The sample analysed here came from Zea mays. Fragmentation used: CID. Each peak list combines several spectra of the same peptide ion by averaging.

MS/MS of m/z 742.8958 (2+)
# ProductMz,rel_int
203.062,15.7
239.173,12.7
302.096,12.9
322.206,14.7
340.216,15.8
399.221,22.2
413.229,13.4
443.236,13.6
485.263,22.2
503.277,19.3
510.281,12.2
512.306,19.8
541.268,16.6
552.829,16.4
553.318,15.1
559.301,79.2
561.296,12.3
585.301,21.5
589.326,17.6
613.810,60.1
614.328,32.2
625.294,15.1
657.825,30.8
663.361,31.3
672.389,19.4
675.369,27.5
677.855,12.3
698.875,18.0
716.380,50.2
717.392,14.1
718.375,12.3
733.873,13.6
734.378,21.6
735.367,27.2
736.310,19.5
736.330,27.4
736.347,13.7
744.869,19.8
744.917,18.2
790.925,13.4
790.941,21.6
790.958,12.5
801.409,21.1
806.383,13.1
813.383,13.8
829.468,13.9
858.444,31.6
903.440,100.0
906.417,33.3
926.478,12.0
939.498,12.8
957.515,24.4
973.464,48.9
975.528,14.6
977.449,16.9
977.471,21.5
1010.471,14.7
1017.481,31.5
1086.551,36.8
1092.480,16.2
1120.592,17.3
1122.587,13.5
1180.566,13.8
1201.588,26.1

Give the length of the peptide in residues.
Length: 14 residues.

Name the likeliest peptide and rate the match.
LGIDLDGEIPTDVK, high, 99%

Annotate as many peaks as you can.
mz,ion
559.301,y5
672.389,y6
801.409,y7
858.444,y8
973.464,y9
1086.551,y10
1201.588,y11
657.825,y12++
399.221,b4
512.306,b5
813.383,b8
926.478,b9
677.855,y13-NH3++
733.873,precursor-H2O++
734.378,precursor-NH3++
302.096,int DGE

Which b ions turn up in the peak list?
b4, b5, b8 and b9.